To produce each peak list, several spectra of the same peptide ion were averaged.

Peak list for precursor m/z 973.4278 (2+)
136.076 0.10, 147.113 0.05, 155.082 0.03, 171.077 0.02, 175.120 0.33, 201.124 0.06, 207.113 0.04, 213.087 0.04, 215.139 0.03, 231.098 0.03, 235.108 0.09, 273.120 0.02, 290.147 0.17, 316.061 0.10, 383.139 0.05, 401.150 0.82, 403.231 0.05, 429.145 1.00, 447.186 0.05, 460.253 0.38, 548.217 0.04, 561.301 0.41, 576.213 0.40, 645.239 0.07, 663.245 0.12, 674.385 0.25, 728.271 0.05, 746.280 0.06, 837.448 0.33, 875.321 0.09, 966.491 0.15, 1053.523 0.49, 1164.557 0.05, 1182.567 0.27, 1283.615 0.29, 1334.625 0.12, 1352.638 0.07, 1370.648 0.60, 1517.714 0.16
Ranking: {"C[Pyro-carbamidomethyl]GDIFSTESEYLTGLDR": "99%"}
Mods: cyclised carbamidomethylation on C1
Calculated mass: 1944.8411 Da
Matched intensity: 94%
Source protein: PEP-dependent dihydroxyacetone kinase, ADP-binding subunit DhaL (dhaL, P76014)
Taxon: Escherichia coli
Peak assignments: 136.08 (Y immonium); 175.12 (y1); 207.11 (int(FS-CO)); 213.09 (int(TE-H2O)); 215.14 (int(LT)); 231.10 (int(TE)); 235.11 (int(FS)); 273.12 (y2-NH3); 290.15 (y2); 316.06 (b3); 401.15 (a4); 403.23 (y3); 429.15 (b4); 460.25 (y4); 548.22 (a5); 561.30 (y5); 576.21 (b5); 645.24 (b6-H2O); 663.25 (b6); 674.39 (y6); 746.28 (b7-H2O); 837.45 (y7); 875.32 (b8-H2O); 966.49 (y8); 1053.52 (y9); 1164.56 (y10-H2O); 1182.57 (y10); 1283.62 (y11); 1352.64 (y12-H2O); 1370.65 (y12); 1517.71 (y13)

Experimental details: Sample: Escherichia coli. The fragmentation method was HCD.